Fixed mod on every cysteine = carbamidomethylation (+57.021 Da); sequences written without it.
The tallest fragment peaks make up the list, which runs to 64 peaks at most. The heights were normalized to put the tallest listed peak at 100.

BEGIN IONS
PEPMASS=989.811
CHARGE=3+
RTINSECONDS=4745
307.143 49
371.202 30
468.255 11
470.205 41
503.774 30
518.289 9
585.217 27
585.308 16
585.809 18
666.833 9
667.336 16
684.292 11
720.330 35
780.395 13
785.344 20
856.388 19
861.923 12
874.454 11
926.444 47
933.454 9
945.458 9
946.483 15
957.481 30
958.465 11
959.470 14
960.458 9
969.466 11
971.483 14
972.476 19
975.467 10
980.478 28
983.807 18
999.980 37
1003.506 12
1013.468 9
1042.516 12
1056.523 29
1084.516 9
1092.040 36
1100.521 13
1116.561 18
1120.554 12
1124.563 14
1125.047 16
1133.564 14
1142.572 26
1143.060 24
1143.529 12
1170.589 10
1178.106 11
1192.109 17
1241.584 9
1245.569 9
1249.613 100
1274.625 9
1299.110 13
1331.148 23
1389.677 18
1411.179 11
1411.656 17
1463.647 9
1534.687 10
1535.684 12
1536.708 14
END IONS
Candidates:
  RVDAYDRPELSLGSYEFLATVDYCK	0.99
Modified residues: only the fixed ones | Molecular formula: C132H199N33O43S | Matched intensity: 58% | From protein: SEC24 homolog C, COPII coat complex component (Sec24c, G3X972) | Organism: Mus musculus
Peak annotations: y2 (307.143), b3 (371.202), y3 (470.205), y5 (684.292), b6 (720.330), b14++ (780.395), y6 (785.344), y7 (856.388), b15++ (861.923), b16++ (926.444), y16++ (933.454), y8 (969.466), precursor-H2O+++ (983.807), b17++ (999.980), b18++ (1056.523), b9-H2O (1084.516), b19++ (1092.040), y9 (1116.561), y19++ (1124.563), b20-H2O++ (1133.564), b20++ (1142.572), b21++ (1192.109), y10 (1245.569), b22++ (1249.613), y22++ (1299.110), b23++ (1331.148), b24++ (1411.179), y13-H2O (1534.687), y13-NH3 (1535.684)

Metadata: Species: Mus musculus. The sample: strain: C57BL/6; material: jejunum enterocytes. Protease for the digest: trypsin. Method used for fragmentation: HCD.